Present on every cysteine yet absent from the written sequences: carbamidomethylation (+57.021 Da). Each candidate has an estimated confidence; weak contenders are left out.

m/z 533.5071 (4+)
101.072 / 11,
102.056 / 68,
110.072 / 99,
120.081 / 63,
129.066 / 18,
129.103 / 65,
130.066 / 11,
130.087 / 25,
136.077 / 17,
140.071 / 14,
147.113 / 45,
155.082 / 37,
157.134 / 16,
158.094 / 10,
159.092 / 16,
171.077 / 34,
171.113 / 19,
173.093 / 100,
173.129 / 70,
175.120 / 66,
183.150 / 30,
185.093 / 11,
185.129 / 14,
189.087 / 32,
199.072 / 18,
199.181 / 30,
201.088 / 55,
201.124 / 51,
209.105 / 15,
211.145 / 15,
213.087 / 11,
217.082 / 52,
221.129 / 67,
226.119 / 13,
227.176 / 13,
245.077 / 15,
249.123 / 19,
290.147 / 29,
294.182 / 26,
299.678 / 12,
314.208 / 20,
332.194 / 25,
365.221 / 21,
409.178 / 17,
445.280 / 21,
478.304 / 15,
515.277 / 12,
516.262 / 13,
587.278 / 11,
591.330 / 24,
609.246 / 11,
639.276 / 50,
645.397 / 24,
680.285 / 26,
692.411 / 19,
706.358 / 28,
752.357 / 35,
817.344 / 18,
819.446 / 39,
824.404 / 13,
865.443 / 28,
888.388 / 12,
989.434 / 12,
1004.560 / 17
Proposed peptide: AETDETNGTAHFLEHLAFK
Confidence in the match: good, 90%
Modifications: none; Matched intensity: 33%; Bonds covered: 6 of 18; Source protein: Mitochondrial-processing peptidase subunit beta (pep, P11913); Protein positions: 74-92; Protein's organism: Neurospora crassa; Precursor neutral mass: 2129.999 Da
Identified fragments: 102.056 = immonium E, 110.072 = immonium H, 120.081 = immonium F, 129.103 = y1-H2O, 130.087 = y1-NH3, 147.113 = y1, 173.093 = a2, 201.088 = b2, 294.182 = y2, 365.221 = y3, 478.304 = y4, 1004.560 = y8

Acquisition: The sample was prepared from Neurospora crassa. For digestion, trypsin was used. Instrument used: Q Exactive.